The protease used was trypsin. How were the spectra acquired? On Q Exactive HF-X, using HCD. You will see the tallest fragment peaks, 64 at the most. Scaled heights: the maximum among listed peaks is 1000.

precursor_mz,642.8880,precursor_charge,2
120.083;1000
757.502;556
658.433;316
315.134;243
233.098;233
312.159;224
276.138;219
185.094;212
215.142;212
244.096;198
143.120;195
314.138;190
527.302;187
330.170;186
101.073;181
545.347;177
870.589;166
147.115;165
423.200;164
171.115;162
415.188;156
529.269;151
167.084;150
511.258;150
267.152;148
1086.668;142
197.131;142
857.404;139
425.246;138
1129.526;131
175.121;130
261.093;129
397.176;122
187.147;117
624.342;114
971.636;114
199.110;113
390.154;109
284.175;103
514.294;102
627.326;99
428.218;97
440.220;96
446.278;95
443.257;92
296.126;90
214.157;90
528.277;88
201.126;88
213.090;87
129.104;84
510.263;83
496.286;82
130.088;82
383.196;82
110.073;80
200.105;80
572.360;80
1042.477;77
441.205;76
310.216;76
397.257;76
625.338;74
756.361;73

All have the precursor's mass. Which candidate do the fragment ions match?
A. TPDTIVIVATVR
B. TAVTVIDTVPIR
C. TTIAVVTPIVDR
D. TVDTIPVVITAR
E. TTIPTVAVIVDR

Option: A; peptide: TPDTIVIVATVR.

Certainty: very strong, 99%
Annotated peaks: {"a2": 171.115, "y1": 175.121, "b2": 199.110, "b3-H2O": 296.126, "DTI-H2O internal": 312.159, "b3": 314.138, "DTI internal": 330.170, "b4-H2O": 397.176, "b4": 415.188, "y4": 446.278, "b5-H2O": 510.263, "b5": 528.277, "y5": 545.347, "y6": 658.433, "y7": 757.502, "y8": 870.589, "y9": 971.636, "y10": 1086.668}